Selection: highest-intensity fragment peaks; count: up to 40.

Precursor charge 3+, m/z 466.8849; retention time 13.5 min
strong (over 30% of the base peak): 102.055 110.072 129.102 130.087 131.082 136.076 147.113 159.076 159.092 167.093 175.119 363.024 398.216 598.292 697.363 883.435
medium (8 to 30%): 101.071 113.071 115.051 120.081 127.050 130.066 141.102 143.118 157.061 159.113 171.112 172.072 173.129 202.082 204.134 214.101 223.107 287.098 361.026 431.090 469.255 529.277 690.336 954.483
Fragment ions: 147.113 = y(1)+, 204.134 = y(2)+, 398.216 = y(3)+, 469.255 = y(4)+, 598.292 = y(5)+, 697.363 = y(6)+, 883.435 = y(7)+, 954.483 = y(8)+, 159.076 = b(2)+, 129.102 = y(1)-H2O+, 130.087 = y(1)-NH3+, 131.082 = a(2)+, 172.072 = int(NG), 202.082 = int(SN), 287.098 = int(NGD), 102.055 = Imm-E, 110.072 = Imm-H, 159.092 = Imm-W
Peptide call: ASNGDAWVEAH(cam)GK [0.90]
Formula: C59H87N19O21
Explained intensity: 56%
Bonds covered: 9 of 12
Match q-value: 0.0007
Protein: Stress-70 protein, mitochondrial (PAL_GLEAN10016815, L5JU93)
Taxon: Pteropus alecto
Precursor neutral mass: 1397.633 Da
Order not shown by the fragments: A1-S2, N3-D5

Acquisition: Species: Pteropus alecto. PaKi cells infected with SINV-GFP (MOI 0.5, 24 h); lysates immunoprecipitated with J2 anti-dsRNA or IgG on Protein A/G beads, eluted in SDS buffer; nanoLC-MS/MS on Easy-nLC 1000 with Q Exactive; label-free intensity quantification. Recorded for this sample: strain: PaKi (bat kidney cell line); material: cell lysate immunoprecipitate; treatment: Sindbis virus (SINV-GFP) infection; dose: MOI 0.5; time: 24 h post infection; extract: J2 anti-dsRNA antibody pull-down. Enzyme: trypsin. MS/MS on Q Exactive HF, fragmentation by HCD.